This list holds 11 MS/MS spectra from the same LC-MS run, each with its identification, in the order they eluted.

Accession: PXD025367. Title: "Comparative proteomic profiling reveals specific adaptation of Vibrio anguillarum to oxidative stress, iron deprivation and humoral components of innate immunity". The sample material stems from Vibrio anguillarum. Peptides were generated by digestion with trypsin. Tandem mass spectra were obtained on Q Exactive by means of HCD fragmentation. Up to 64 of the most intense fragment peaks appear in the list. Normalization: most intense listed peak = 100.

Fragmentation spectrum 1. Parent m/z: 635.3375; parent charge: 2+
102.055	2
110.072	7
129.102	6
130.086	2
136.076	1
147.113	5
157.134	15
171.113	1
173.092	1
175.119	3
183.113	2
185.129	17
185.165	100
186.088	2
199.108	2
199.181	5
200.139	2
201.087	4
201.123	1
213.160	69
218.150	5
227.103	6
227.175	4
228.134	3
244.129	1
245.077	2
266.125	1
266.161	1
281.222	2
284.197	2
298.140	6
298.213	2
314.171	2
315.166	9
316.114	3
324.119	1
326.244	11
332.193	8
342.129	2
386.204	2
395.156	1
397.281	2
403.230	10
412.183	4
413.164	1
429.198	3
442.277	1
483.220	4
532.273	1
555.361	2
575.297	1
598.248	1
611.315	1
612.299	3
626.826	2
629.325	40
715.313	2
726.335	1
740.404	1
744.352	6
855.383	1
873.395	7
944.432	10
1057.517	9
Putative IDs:
1. VILAEDPEANAK [0.99]
Explained peaks: a(2) at 185.165; b(2) at 213.160; y(6) at 629.325; LA internal at 185.129; LA-CO internal at 157.134; b(3) at 326.244; y(4) at 403.230; y(9) at 944.432; y(10) at 1057.517; y(6)++ at 315.166; y(3) at 332.193; y(8) at 873.395; y(7) at 744.352; y(1)-H2O at 129.102; PE internal at 227.103; PEA internal at 298.140; IL-CO internal at 199.181; y(1) at 147.113; y(2) at 218.150; IL internal at 227.175; PEAN internal at 412.183; PEANA internal at 483.220; AE internal at 201.087; AED internal at 316.114; y(6)-NH3 at 612.299; LAED internal at 429.198; LAE internal at 314.171; imm. E at 102.055; y(1)-NH3 at 130.086; PE-CO internal at 199.108; y(2)-H2O at 200.139; EDP internal at 342.129; b(4) at 397.281; y(4)-NH3 at 386.204; precursor-NH3++ at 626.826; ILA internal at 298.213; AN internal at 186.088; ED internal at 245.077; y(5) at 532.273; AE-CO internal at 173.092; y(6)-H2O at 611.315; y(8)-H2O at 855.383; y(7)-H2O at 726.335; y(2)-NH3 at 201.123; AEDP internal at 413.164; EDP-H2O internal at 324.119

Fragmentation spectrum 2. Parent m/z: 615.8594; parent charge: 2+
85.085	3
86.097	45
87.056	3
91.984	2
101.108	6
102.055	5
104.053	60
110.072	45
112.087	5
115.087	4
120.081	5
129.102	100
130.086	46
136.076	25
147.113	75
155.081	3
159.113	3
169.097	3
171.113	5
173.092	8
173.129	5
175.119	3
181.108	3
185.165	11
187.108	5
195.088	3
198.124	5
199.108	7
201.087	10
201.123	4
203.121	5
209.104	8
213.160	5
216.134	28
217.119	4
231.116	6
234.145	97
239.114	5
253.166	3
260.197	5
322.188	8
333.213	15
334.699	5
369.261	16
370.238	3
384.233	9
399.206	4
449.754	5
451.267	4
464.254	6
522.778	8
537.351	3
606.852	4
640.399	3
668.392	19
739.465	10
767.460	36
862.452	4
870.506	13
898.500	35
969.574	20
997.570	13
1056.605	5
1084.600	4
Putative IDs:
1. VIRPAMVMVSK [0.99]
Explained peaks: y(1)-H2O at 129.102; y(2) at 234.145; y(1) at 147.113; imm. M at 104.053; y(1)-NH3 at 130.086; imm. L/I at 86.097; b(7) at 767.460; b(8) at 898.500; y(2)-H2O at 216.134; a(9) at 969.574; b(6) at 668.392; b(3) at 369.261; y(3) at 333.213; b(9) at 997.570; a(8) at 870.506; a(2) at 185.165; a(7) at 739.465; b(7)++ at 384.233; y(4) at 464.254; imm. K at 101.108; MV internal at 231.116; VS internal at 187.108; b(6)++ at 334.699; imm. R-NH3 at 112.087; b(8)++ at 449.754; b(2) at 213.160; MV-CO internal at 203.121; a(10) at 1056.605; y(2)-NH3 at 217.119; precursor-H2O++ at 606.852; b(10) at 1084.600; y(8) at 862.452; PAMV internal at 399.206; PA internal at 169.097; b(5) at 537.351; VS-CO internal at 159.113; a(6) at 640.399

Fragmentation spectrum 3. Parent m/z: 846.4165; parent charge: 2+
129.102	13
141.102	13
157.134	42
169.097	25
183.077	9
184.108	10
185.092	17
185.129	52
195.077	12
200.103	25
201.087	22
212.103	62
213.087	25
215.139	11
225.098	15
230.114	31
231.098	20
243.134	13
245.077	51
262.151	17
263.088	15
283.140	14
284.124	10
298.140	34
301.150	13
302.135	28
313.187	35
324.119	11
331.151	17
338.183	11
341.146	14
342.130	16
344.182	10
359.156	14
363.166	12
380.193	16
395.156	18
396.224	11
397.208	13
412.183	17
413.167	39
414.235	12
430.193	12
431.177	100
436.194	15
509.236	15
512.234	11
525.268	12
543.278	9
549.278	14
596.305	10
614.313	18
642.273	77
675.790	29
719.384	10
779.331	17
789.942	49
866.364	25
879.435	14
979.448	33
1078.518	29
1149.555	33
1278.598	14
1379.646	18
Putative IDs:
1. LAQTEAVLSHPNPAED [0.99]
Explained peaks: y(4) at 431.177; y(6) at 642.273; PN internal at 212.103; b(2) at 185.129; y(2)-H2O at 245.077; a(2) at 157.134; y(4)-H2O at 413.167; b(3) at 313.187; PAE internal at 298.140; y(9) at 979.448; y(11) at 1149.555; QT internal at 230.114; y(10) at 1078.518; TEA internal at 302.135; AQ internal at 200.103; y(8) at 866.364; TE-H2O internal at 213.087; PA internal at 169.097; EA internal at 201.087; TE internal at 231.098; y(13) at 1379.646; b(6) at 614.313; NPAE internal at 412.183; y(7) at 779.331; PNPA internal at 380.193; y(2) at 263.088; SH internal at 225.098; SHPN internal at 436.194; PNPAE internal at 509.236; QTE internal at 359.156; NPA internal at 283.140; y(12) at 1278.598; QTE-H2O internal at 341.146; AQT internal at 301.150; PA-CO internal at 141.102; b(4)-NH3 at 397.208; AQTE internal at 430.193; b(5)-H2O at 525.268; b(4) at 414.235; LSH internal at 338.183; b(4)-H2O at 396.224; TEA-H2O internal at 284.124; PN-CO internal at 184.108; b(6)-H2O at 596.305; b(5) at 543.278; EA-H2O internal at 183.077

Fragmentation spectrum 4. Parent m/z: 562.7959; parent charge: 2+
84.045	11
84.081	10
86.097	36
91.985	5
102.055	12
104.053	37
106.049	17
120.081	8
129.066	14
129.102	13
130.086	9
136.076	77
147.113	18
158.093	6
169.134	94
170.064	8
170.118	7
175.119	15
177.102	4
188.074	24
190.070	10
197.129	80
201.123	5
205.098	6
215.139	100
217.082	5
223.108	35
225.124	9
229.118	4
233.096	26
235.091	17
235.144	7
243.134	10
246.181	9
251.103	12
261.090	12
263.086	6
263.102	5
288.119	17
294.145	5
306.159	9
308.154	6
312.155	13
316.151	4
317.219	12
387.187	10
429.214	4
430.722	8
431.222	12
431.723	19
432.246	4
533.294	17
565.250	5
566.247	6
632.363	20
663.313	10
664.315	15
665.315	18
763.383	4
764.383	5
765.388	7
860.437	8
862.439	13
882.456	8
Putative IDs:
1. EISYVTDAVK [0.99]
Explained peaks: a(2) at 215.139; imm. Y at 136.076; imm. L/I at 86.097; y(6) at 632.363; y(1) at 147.113; y(5) at 533.294; TDA internal at 288.119; y(1)-H2O at 129.102; b(3)-H2O at 312.155; a(1) at 102.055; y(3) at 317.219; imm. E-H2O at 84.045; VTDA internal at 387.187; b(2) at 243.134; imm. K-NH3 at 84.081; b(2)-H2O at 225.124; y(1)-NH3 at 130.086; y(2) at 246.181; y(8) at 882.456; VTD internal at 316.151; y(4) at 432.246

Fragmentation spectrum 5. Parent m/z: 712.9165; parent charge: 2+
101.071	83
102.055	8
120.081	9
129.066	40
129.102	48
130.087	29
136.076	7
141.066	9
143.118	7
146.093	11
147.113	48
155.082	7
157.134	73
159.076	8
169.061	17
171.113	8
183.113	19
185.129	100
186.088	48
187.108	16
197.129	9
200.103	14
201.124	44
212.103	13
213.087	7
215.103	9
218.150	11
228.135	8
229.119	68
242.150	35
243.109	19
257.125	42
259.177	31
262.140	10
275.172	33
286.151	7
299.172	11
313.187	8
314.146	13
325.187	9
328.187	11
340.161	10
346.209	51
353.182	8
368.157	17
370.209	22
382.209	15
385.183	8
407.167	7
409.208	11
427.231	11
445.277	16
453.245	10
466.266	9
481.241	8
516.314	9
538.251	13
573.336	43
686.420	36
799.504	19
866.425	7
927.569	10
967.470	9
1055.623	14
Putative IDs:
1. LAGQGAQILGAVAGAK [0.99]
Explained peaks: b(2) at 185.129; imm. Q at 101.071; a(2) at 157.134; y(4) at 346.209; y(1) at 147.113; y(1)-H2O at 129.102; GQ internal at 186.088; y(2)-NH3 at 201.124; y(7) at 573.336; AGQ internal at 257.125; AG internal at 129.066; y(8) at 686.420; b(3) at 242.150; y(3) at 275.172; y(1)-NH3 at 130.087; b(4) at 370.209; y(9) at 799.504; GQG internal at 243.109; y(5) at 445.277; y(12) at 1055.623; AQ internal at 200.103; AGQG internal at 314.146; b(5) at 427.231; GAVA internal at 299.172; y(2) at 218.150; y(10) at 927.569; y(6) at 516.314; AQI internal at 313.187; LG internal at 171.113; b(6)-NH3 at 481.241; b(4)-NH3 at 353.182; GAV internal at 228.135; QGAQ internal at 385.183; LG-CO internal at 143.118
Likely co-fragmented peptide: LDVETGATVEFDK/2 at m/z 712.35, with b(2) at 229.119; y(2) at 262.140; b(3) at 328.187; y(3) at 409.208; y(4) at 538.251; y(8) at 866.425; y(9) at 967.470

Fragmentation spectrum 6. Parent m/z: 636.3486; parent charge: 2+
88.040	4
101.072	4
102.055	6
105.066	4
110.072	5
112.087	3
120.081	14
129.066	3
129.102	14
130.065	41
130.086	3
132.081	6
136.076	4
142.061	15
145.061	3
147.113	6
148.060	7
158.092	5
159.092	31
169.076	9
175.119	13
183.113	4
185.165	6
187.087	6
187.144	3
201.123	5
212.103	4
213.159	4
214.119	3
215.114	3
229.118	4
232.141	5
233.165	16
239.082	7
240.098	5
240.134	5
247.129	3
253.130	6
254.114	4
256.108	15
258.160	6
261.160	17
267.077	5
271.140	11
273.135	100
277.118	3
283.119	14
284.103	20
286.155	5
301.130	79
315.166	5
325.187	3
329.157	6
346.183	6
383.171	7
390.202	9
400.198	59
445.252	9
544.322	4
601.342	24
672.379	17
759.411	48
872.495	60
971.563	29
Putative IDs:
1. NWVLSAGVVNGR [0.99]
Explained peaks: a(2) at 273.135; b(2) at 301.130; y(9) at 872.495; b(3) at 400.198; y(8) at 759.411; imm. W at 159.092; y(10) at 971.563; y(6) at 601.342; b(2)-NH3 at 284.103; y(7) at 672.379; b(2)-H2O at 283.119; y(1) at 175.119; VNG internal at 271.140; y(4) at 445.252; b(3)-NH3 at 383.171; y(3) at 346.183; WV-CO internal at 258.160; y(3)-NH3 at 329.157; VL-CO internal at 185.165; y(2) at 232.141; SAGV internal at 315.166; LS internal at 201.123; y(1)-NH3 at 158.092; WV internal at 286.155; y(5) at 544.322; VL internal at 213.159; LS-H2O internal at 183.113; AG-CO internal at 101.072; AG internal at 129.066; imm. R-NH3 at 112.087; y(2)-NH3 at 215.114; VN internal at 214.119

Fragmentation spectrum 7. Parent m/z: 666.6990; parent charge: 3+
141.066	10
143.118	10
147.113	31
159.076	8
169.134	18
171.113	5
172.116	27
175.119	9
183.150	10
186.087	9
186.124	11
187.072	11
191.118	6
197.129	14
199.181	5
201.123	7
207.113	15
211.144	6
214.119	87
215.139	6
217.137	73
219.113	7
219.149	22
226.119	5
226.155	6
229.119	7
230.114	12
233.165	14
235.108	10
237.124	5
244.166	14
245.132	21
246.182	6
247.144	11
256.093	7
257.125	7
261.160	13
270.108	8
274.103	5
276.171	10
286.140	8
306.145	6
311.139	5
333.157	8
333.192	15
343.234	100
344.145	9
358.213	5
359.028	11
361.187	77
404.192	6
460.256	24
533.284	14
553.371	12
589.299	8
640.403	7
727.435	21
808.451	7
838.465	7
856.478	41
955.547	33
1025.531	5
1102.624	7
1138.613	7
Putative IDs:
1. MIIFANAVIDDLYFKPK [0.90]
Explained peaks: a(2) at 217.137; b(9)-H2O at 955.547; y(1) at 147.113; b(2) at 245.132; y(2) at 244.166; IDD internal at 344.145; FAN internal at 333.157; y(9) at 1138.613; ANA internal at 257.125; FANA internal at 404.192; y(2)-H2O at 226.155; y(8) at 1025.531; b(3) at 358.213

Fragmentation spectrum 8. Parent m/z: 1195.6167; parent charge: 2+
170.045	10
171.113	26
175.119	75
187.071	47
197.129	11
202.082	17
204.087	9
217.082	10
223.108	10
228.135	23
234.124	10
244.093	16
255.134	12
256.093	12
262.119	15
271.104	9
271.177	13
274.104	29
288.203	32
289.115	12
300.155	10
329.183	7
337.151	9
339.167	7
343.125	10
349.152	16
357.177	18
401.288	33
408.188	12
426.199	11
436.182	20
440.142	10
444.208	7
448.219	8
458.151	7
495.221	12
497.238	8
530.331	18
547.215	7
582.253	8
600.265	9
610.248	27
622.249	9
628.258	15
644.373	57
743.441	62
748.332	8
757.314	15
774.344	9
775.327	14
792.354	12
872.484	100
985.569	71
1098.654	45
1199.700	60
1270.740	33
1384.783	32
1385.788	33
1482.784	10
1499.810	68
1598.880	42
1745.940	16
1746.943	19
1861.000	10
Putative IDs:
1. GLGESSNFVDNATLIEVNEILR [0.99]
Explained peaks: y(7) at 872.484; y(1) at 175.119; y(8) at 985.569; y(13) at 1499.810; y(6) at 743.441; y(10) at 1199.700; y(5) at 644.373; GE internal at 187.071; y(9) at 1098.654; y(14) at 1598.880; y(3) at 401.288; y(11) at 1270.740; y(12) iso1 at 1385.788; y(2) at 288.203; y(12) at 1384.783; GES internal at 274.104; b(2) at 171.113; b(3) at 228.135; SSNF internal at 436.182; y(15) iso1 at 1746.943; b(4) at 357.177; y(4) at 530.331; SN internal at 202.082; y(15) at 1745.940; NE internal at 244.093; SNF internal at 349.152; b(7)-NH3 at 628.258; NF internal at 262.119; b(8)-NH3 at 775.327; y(2)-NH3 at 271.177; SSN internal at 289.115; GES-H2O internal at 256.093; b(8) at 792.354; b(5)-H2O at 426.199; NF-CO internal at 234.124; LGE internal at 300.155; y(13)-NH3 at 1482.784; ES internal at 217.082; b(8)-H2O at 774.344; SSN-H2O internal at 271.104; SNFV internal at 448.219; a(4) at 329.183; b(4)-H2O at 339.167; b(5) at 444.208

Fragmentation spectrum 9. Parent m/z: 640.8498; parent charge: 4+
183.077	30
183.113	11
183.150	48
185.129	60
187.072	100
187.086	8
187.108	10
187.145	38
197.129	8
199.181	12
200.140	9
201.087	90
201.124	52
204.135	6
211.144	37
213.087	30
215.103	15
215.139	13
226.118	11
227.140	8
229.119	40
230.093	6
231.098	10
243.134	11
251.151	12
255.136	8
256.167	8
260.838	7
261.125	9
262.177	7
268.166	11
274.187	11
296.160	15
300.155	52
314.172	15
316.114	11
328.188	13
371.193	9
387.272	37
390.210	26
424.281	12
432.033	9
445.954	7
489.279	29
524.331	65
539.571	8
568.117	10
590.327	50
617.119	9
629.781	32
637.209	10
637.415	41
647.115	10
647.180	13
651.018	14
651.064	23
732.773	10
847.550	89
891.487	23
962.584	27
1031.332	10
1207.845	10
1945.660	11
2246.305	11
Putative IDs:
1. GEETDLDKNLVEALADPLIHLVR [0.90]
Explained peaks: b(2) at 187.072; y(7) at 847.550; y(4) at 524.331; VEA internal at 300.155; y(5) at 637.415; y(3) at 387.272; y(8) at 962.584; EAL internal at 314.172; EAL-H2O internal at 296.160; y(7)++ at 424.281; y(2) at 274.187; b(3) at 316.114; ALAD internal at 371.193; ALA internal at 256.167

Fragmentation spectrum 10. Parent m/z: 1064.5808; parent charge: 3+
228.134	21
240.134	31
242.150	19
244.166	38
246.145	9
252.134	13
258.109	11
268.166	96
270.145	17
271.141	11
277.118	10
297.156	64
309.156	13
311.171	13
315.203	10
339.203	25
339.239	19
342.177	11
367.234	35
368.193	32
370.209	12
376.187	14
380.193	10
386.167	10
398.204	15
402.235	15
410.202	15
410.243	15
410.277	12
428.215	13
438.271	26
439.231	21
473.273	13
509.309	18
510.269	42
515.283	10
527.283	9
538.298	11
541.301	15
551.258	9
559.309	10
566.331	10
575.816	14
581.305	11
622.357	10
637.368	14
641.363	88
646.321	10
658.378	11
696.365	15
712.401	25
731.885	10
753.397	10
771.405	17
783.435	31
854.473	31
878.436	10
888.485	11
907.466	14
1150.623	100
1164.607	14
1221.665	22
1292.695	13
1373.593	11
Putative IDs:
1. VSTGSLIMVFEVAGAAPVAVAAPAQAAAPAASAPK [0.90]
Explained peaks: y(13) at 1150.623; APV internal at 268.166; y(7) at 641.363; PAQ internal at 297.156; PAQAAA internal at 510.269; y(2) at 244.166; PVAV internal at 367.234; APAQ internal at 368.193; y(9) at 783.435; AAP internal at 240.134; y(10) at 854.473; PVAVA internal at 438.271; y(8) at 712.401; AAPV internal at 339.203; y(14) at 1221.665; PAQAA internal at 439.231; y(5)-H2O++ at 228.134; AVA internal at 242.150; PVAVAA internal at 509.309; b(8)-H2O at 771.405; b(3)-H2O at 270.145; y(4) at 402.235; PAASA internal at 398.204; b(11) at 1164.607; VFE internal at 376.187; y(13)++ at 575.816; AAPA internal at 311.171; y(5) at 473.273; y(15) at 1292.695; AQA internal at 271.141; b(7) at 658.378; AQAA internal at 342.177; b(9) at 888.485; y(3) at 315.203; y(12)++ at 527.283

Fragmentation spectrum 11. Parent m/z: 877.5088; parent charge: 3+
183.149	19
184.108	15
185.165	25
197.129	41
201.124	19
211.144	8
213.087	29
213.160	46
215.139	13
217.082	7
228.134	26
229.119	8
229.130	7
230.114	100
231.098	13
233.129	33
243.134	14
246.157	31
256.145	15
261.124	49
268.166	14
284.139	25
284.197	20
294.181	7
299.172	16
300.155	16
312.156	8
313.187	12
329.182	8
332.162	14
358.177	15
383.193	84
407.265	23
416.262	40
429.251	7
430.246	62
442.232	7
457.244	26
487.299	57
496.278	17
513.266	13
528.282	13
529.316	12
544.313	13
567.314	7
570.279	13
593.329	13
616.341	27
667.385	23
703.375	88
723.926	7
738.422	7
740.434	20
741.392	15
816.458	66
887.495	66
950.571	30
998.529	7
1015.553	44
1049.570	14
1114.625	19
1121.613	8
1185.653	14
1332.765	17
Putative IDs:
1. VIAPYPVPIPVADIAVQALSEAGLAR [0.99]
Explained peaks: y(7) at 703.375; PVAD internal at 383.193; y(8) at 816.458; y(9) at 887.495; y(5) at 487.299; PY internal at 261.124; b(2) at 213.160; y(10) at 1015.553; PV internal at 197.129; y(4) at 416.262; PY-CO internal at 233.129; y(2) at 246.157; b(9) at 950.571; y(6) at 616.341; VQ internal at 228.134; PYPV internal at 457.244; a(2) at 185.165; PVPI internal at 407.265; PYPVPI internal at 667.385; b(7) at 740.434; b(3) at 284.197; y(11) at 1114.625; PI-CO internal at 183.149; LS internal at 201.124; PVADI internal at 496.278; b(13) at 1332.765; AVQ internal at 299.172; ADI internal at 300.155; PYP internal at 358.177; PVA internal at 268.166; y(12) at 1185.653; APY internal at 332.162; y(12)++ at 593.329; b(5) at 544.313; QAL internal at 313.187; PI internal at 211.144; DI internal at 229.119; y(2)-NH3 at 229.130; y(10)-NH3 at 998.529; PVP internal at 294.181; PVADIA internal at 567.314; SE internal at 217.082